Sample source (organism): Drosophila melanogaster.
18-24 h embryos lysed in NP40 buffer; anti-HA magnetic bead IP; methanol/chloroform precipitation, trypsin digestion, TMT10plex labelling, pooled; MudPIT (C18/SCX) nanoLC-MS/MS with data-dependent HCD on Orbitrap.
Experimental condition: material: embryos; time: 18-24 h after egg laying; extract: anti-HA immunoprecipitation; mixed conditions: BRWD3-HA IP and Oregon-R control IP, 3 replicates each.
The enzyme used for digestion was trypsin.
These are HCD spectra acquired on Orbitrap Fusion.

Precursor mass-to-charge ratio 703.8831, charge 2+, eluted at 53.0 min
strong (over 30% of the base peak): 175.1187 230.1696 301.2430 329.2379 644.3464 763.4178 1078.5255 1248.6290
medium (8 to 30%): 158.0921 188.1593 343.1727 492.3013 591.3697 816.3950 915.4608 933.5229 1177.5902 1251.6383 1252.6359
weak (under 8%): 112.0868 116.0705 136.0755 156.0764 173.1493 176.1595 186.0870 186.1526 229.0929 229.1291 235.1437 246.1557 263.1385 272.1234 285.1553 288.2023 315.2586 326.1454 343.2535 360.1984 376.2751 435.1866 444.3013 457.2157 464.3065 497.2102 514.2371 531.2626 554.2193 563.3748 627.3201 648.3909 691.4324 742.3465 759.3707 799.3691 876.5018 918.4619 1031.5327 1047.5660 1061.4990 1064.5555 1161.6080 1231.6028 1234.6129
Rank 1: (tmt)-VYVGDLGNNAR, 0.99
PTMs: a TMT 6/10/11-plex tag on the N-terminus; Chemical formula: C58[13C]4H100N17[15N]O19; Calculated mass: 1405.7517 Da; Precursor error: -0.0 ppm; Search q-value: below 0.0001; Protein match: Serine/arginine-rich splicing factor x16 (x16, Q9V3V0); Measured neutral mass: 1405.752 Da; Residues the ladder does not order: none
Matched peaks: 112.0868 immonium R-NH3; 136.0755 immonium Y; 158.0921 y1-NH3; 175.1187 y1; 186.0870 int NA; 229.0929 int NN; 229.1291 y2-NH3; 230.1696 cleaved tag; 235.1437 int YV-CO; 246.1557 y2; 263.1385 int YV; 272.1234 int VGD; 285.1553 int LGN; 301.2430 a1; 329.2379 b1; 343.1727 y3-NH3; 360.1984 y3; 435.1866 int YVGD; 457.2157 y4-NH3; 464.3065 a2; 492.3013 b2; 514.2371 y5-NH3; 531.2626 y5; 563.3748 a3; 591.3697 b3; 627.3201 y6-NH3; 644.3464 y6; 648.3909 b4; 742.3465 y7-NH3; 759.3707 y7; 763.4178 b5; 799.3691 y8-NH3; 816.3950 y8; 876.5018 b6; 915.4608 y9; 933.5229 b7; 1047.5660 b8; 1061.4990 y10-NH3; 1078.5255 y10; 1161.6080 b9